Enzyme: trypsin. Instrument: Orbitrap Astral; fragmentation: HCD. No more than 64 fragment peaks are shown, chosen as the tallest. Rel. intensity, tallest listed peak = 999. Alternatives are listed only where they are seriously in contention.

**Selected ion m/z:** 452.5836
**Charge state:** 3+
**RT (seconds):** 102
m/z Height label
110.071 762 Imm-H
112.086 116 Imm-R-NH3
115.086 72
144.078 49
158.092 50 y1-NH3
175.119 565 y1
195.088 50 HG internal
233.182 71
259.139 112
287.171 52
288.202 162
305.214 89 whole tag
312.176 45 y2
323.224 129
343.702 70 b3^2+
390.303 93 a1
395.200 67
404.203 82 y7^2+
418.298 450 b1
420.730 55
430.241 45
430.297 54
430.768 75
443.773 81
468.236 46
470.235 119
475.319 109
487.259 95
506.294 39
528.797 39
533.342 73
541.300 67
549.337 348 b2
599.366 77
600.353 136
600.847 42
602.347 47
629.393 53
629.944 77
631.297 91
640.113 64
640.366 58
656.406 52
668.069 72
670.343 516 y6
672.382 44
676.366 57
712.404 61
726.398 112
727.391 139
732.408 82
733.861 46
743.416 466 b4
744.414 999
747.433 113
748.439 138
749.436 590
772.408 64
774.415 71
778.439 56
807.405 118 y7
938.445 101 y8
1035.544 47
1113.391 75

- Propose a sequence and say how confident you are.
  [TMTpro]-IMHGGMIHR
How sure: confident